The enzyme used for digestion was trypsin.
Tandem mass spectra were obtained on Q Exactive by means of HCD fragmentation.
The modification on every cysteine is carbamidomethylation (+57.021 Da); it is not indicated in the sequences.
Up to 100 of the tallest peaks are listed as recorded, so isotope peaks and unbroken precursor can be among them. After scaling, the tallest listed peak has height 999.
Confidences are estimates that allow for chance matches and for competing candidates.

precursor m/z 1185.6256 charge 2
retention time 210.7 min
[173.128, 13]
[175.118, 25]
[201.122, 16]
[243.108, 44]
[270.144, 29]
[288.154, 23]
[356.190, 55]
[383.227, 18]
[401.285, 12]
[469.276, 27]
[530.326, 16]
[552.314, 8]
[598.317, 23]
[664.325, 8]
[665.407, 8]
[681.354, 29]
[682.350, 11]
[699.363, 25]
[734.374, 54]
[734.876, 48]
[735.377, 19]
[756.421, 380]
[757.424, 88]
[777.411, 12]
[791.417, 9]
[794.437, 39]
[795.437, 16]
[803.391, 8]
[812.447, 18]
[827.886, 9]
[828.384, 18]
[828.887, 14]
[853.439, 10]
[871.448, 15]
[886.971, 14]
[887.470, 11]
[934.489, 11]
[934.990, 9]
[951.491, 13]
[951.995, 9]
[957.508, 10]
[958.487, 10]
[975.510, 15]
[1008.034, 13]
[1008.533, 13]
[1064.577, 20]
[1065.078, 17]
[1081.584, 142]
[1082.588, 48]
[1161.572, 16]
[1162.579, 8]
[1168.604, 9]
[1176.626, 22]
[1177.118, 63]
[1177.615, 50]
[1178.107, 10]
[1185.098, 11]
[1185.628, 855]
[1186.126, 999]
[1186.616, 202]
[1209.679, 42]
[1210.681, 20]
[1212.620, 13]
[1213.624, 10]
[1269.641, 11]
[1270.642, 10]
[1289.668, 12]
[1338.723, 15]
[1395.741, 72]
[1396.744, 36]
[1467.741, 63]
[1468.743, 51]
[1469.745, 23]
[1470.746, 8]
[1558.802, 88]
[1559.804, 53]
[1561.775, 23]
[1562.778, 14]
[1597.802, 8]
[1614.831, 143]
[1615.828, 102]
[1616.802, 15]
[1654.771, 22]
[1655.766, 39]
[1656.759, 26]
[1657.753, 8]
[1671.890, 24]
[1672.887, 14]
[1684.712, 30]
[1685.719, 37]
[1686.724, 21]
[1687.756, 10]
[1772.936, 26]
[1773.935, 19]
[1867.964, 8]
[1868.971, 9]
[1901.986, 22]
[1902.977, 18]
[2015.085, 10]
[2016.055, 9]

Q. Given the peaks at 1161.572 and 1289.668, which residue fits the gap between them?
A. Observed 128.096, residue mass 128.095, matched to lysine (K).

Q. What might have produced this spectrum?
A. NQLLETIYGEKPLDPEEIIR
Confidence: 99%

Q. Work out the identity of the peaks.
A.
p 2+ isotope	1186.13
p 2+	1185.63
y6	756.42
b14	1614.83
y9	1081.58
b14 isotope	1615.83
y6 isotope	757.42
y13	1558.80
y12	1395.74
p-NH3 2+	1177.12
b3	356.19
y13 isotope	1559.80
p-NH3 2+ isotope	1177.62
y9 isotope	1082.59
b2	243.11
y10	1209.68
b7-H2O	794.44
y12 isotope	1396.74
b6-H2O	681.35
b4	469.28
y15	1772.94
b6	699.36
y1	175.12
y14	1671.89
b5	598.32
y16	1901.99
p-H2O 2+	1176.63
y18 2+	1064.58
y10 isotope	1210.68
y15 isotope	1773.94
y16 isotope	1902.98
b7	812.45
y18 2+ isotope	1065.08
b7-H2O isotope	795.44
b10	1161.57
y4	530.33
y11	1338.72
y7	871.45
b8	975.51
y14 isotope	1672.89
y15 2+	886.97
y17 2+	1008.03
y17 2+ isotope	1008.53
y16 2+	951.49
b11	1289.67
y3	401.29
y15 2+ isotope	887.47
p-NH3 2+ 2nd isotope	1178.11
y7-H2O	853.44
b8-NH3	958.49
b8-H2O	957.51
y16 2+ isotope	952.00
b14-NH3	1597.80
b10 isotope	1162.58

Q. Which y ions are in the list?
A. y1, y3, y4, y6, y7, y9, y10, y11, y12, y13, y14, y15, y16, y17 and y18.

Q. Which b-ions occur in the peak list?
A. b2, b3, b4, b5, b6, b7, b8, b10, b11 and b14.